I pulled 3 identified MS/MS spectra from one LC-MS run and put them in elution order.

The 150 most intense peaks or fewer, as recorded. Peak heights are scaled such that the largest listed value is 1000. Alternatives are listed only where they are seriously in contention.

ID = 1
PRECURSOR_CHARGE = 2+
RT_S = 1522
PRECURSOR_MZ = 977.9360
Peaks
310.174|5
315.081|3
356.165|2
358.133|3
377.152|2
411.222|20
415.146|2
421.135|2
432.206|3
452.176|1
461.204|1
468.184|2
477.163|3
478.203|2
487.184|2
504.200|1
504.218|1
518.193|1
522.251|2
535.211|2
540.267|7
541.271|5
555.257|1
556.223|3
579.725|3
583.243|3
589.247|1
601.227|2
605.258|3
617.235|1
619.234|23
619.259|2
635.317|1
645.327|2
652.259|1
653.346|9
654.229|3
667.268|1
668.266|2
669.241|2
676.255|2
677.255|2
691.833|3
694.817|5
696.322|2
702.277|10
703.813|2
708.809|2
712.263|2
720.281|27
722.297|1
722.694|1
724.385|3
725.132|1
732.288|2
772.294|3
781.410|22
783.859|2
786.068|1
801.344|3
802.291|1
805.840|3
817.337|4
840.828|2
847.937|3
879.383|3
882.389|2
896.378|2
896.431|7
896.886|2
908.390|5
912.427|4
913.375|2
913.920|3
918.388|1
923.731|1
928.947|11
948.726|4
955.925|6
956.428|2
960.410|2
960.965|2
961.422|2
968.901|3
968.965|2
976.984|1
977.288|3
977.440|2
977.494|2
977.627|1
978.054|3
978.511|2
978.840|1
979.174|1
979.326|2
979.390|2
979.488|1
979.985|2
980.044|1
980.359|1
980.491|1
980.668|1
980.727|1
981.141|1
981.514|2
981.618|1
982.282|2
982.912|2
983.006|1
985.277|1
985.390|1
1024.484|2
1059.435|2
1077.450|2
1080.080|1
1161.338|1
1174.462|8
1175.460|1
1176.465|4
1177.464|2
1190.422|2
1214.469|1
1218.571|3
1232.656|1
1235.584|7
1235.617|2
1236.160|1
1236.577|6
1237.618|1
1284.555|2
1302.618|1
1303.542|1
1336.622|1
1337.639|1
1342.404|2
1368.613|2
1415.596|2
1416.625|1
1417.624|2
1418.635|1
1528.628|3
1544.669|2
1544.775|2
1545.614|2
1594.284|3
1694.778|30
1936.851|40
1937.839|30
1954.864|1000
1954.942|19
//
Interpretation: MEKDDTPNQDGAIETYK (confidence 90%)
From protein: Complement C3-like (LOC113097363, A0A6P6PBH0)
Protein positions: 1349-1365
Fragment assignments: y2 310.174 | y3 411.222 | b4-NH3 487.184 | b4 504.218 | y4-H2O 522.251 | y4 540.267 | y4 iso1 541.271 | b5-H2O 601.227 | b5 619.234 | y5 653.346 | b6-H2O 702.277 | b6 720.281 | y6 724.385 | y7 781.410 | y14++ 783.859 | b7 817.337 | b16-NH3++ 896.378 | y8 896.431 | b16-NH3++ iso1 896.886 | y16++ 912.427 | b8-H2O 913.375 | y9 1024.484 | b9 1059.435 | b10 1174.462 | b10 iso1 1175.460 | b11-NH3 1214.469 | y11-NH3 1218.571 | y11 1235.584 | y11 iso1 1236.577 | y12 1336.622 | b13 1415.596 | b14 1544.669 | y15 1694.778 | precursor 1954.864

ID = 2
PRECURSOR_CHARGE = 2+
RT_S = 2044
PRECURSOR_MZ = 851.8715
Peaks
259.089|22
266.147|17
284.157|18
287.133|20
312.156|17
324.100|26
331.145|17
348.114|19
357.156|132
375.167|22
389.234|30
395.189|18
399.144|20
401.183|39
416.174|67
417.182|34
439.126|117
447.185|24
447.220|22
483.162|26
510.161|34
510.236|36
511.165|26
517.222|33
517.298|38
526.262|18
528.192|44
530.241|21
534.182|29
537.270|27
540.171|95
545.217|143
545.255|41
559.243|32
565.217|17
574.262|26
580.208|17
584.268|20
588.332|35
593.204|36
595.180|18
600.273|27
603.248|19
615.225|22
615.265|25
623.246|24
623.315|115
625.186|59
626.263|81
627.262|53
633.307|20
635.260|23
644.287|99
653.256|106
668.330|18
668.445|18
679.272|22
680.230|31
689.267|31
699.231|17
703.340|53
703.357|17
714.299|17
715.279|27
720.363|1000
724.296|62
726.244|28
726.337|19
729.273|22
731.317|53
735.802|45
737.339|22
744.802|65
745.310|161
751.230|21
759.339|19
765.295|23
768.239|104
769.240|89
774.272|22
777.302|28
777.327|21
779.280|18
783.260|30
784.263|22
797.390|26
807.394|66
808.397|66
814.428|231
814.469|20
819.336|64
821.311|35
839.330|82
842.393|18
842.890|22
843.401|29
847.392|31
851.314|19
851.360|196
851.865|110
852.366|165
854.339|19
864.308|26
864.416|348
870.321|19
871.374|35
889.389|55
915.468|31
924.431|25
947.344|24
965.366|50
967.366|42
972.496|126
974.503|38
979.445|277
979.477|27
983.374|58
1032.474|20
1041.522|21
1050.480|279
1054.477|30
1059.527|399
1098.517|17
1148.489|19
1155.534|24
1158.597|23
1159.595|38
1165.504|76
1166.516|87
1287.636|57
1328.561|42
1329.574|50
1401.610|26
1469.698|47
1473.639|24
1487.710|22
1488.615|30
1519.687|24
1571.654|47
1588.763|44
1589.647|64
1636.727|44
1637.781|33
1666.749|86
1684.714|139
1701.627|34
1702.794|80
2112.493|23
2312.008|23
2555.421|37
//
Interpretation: LTC(cam)YDADGSPPSTYR (confidence 99%)
Fragment assignments: internal C(cam)Y 324.100 | b3-H2O 357.156 | b3 375.167 | internal C(cam)YD 439.126 | internal C(cam)YDA 510.161 | y4 526.262 | internal TC(cam)YD 540.171 | y5 623.315 | b5 653.256 | y6-NH3 703.340 | y6 720.363 | b6 724.296 | y13-H2O++ 735.802 | y13++ 744.802 | y7 807.394 | y7 iso1 808.397 | b7-H2O 821.311 | b7 839.330 | y8-NH3 847.392 | precursor++ 851.865 | precursor++ iso1 852.366 | y8 864.416 | b9-H2O 965.366 | y9 979.445 | b9 983.374 | y10-H2O 1032.474 | y10 1050.480 | y11-NH3 1148.489 | y11 1165.504 | y11 iso1 1166.516 | y12 1328.561 | y12 iso1 1329.574 | y13 1488.615 | y14-H2O 1571.654 | y14 1589.647

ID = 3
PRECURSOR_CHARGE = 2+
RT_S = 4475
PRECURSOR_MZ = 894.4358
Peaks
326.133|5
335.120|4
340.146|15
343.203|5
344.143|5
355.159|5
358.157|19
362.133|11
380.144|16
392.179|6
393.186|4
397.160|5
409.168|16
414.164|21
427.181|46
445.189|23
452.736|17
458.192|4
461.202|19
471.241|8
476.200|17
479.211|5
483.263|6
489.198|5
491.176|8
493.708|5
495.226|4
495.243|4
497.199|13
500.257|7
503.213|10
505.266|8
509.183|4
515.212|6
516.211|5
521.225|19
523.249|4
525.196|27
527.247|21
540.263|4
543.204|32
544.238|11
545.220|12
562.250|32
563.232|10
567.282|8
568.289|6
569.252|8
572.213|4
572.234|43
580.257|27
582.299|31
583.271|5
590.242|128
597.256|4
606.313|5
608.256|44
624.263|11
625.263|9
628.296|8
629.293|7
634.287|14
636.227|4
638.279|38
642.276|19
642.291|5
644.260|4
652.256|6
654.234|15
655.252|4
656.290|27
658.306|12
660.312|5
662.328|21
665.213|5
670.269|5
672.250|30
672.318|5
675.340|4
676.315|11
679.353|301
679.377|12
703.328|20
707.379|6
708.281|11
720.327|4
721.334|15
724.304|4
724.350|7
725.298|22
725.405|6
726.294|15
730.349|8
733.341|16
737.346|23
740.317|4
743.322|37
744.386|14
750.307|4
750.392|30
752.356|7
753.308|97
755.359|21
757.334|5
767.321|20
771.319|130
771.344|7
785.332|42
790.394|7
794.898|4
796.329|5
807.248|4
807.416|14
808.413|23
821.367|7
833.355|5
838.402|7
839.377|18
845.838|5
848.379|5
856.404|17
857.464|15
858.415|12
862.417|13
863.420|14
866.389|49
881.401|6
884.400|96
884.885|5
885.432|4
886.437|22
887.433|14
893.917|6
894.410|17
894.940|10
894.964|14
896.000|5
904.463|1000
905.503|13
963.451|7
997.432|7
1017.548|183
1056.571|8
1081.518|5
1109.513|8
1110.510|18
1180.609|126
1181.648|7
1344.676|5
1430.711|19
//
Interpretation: EVESYYLPGAPPFYR (confidence 99%)
Fragment assignments: b3-H2O 340.146 | b3 358.157 | internal ESY-H2O 362.133 | internal ESY 380.144 | internal SYY 414.164 | b4-H2O 427.181 | b4 445.189 | y8++ 452.736 | internal VESY 479.211 | internal SYYL 527.247 | internal ESYY 543.204 | a5 580.257 | y4 582.299 | b5-H2O 590.242 | b5 608.256 | y5-NH3 662.328 | y5 679.353 | a6 743.322 | y6 750.392 | b6-H2O 753.308 | b6 771.319 | y7-NH3 790.394 | y7 807.416 | a7 856.404 | b7-H2O 866.389 | b7 884.400 | precursor-H2O++ 885.432 | y8 904.463 | b8-H2O 963.451 | y9 1017.548 | a10 1081.518 | b10 1109.513 | y10 1180.609 | y12 1430.711

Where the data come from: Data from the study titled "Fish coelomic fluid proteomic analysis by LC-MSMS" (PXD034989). Peptides were produced with trypsin as the protease. Spectra were acquired on timsTOF Pro.